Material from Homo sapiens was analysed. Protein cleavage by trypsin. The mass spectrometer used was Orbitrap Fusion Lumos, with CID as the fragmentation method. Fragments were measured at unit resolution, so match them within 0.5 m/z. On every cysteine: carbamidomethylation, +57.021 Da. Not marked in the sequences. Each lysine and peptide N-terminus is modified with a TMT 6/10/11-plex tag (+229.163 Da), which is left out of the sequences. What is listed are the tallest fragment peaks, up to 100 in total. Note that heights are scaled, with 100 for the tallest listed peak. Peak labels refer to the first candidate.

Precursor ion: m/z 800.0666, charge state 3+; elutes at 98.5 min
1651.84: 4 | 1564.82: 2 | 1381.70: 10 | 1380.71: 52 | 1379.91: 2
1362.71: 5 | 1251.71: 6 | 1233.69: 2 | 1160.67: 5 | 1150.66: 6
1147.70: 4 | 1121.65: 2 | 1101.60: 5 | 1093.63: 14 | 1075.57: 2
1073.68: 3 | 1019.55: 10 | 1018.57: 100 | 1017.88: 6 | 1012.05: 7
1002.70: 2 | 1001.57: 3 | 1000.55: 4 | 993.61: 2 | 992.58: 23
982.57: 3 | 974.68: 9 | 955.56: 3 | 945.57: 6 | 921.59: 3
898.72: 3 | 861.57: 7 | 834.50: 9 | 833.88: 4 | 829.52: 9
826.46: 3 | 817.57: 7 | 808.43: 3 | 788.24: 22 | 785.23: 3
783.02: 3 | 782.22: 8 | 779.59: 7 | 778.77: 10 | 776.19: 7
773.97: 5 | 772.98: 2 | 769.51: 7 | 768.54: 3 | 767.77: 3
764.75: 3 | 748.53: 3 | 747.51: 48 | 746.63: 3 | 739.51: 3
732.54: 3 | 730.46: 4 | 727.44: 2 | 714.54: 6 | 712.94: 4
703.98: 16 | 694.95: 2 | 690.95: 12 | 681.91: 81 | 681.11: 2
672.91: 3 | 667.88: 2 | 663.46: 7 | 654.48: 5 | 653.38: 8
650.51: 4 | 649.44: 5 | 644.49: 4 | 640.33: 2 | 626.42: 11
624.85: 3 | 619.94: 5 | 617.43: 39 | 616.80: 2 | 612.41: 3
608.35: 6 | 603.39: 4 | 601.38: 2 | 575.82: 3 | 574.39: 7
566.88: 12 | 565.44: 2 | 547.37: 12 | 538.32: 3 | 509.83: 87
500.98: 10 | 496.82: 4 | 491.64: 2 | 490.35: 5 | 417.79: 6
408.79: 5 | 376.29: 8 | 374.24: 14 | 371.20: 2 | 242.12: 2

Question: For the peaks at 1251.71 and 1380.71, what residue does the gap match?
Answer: Measured gap 129.00 versus residue mass 129.04: a match to glutamate (E).

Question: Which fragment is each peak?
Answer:
376.29 y1 +K
490.35 y2 +N
747.51 y4 +PC
374.24 y4 2+
834.50 y5 +S
417.79 y5 2+
921.59 y6 +S
1018.57 y7 +P
509.83 y7 2+
1147.70 y8 +E
574.39 y8 2+
624.85 y9 2+ +T
653.38 y10 2+ +G
703.98 y11 2+ +T
601.38 b3 +EIE
714.54 b4 +I
829.52 b5 +D
992.58 b6 +Y
1093.63 b7 +T
547.37 b7 2+
1150.66 b8 +G
575.82 b8 2+
1251.71 b9 +T
626.42 b9 2+
1380.71 b10 +E
690.95 b10 2+
739.51 b11 2+ +P
1564.82 b12 +S
1651.84 b13 +S
826.46 b13 2+
1000.55 y7-H2O
500.98 y7-H2O 2+
974.68 b6-H2O
566.88 b8-H2O 2+
617.43 b9-H2O 2+
1362.71 b10-H2O
681.91 b10-H2O 2+
773.97 b12-H2O 2+
748.53 y4 isotope
993.61 b6 isotope
1019.55 y7 isotope
1381.70 b10 isotope

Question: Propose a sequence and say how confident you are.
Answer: EIEIDYTGTEPSSPCNK
Estimated probability: 99%

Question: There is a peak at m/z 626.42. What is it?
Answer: The annotation at m/z 626.42 is b9 2+, which stands for the first 9 residues (EIEIDYTGT), charge 2+.